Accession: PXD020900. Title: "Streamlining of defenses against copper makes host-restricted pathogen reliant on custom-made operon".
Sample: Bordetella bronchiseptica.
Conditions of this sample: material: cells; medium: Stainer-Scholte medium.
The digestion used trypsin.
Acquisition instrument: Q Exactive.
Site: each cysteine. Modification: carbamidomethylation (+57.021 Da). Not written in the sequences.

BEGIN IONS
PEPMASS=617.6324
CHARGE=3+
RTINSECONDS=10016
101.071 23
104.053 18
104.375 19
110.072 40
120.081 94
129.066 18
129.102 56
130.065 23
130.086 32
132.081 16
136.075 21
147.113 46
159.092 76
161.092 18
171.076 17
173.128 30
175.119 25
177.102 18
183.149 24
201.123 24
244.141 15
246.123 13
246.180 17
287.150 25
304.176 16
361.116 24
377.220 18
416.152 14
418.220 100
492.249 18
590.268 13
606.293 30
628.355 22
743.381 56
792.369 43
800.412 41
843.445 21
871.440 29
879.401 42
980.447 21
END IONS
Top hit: FRNPIDGATSWNDMVK, confident
Modified residues: none
Monoisotopic mass: 1849.8781 Da
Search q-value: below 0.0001
Fragment ions: int(GA-CO) (101.071); immonium M (104.053); immonium F (120.081); int(GA) (129.066); y(1)-H2O (129.102); y(1)-NH3 (130.086); y(1) (147.113); immonium W (159.092); y(2) (246.180); b(2)-NH3 (287.150); b(2) (304.176); int(NDM) (361.116); y(3) (377.220); b(3) (418.220); y(4) (492.249); y(5) (606.293); b(5) (628.355); b(6) (743.381); y(6) (792.369); a(8) (843.445); b(8) (871.440); y(7) (879.401); y(8) (980.447)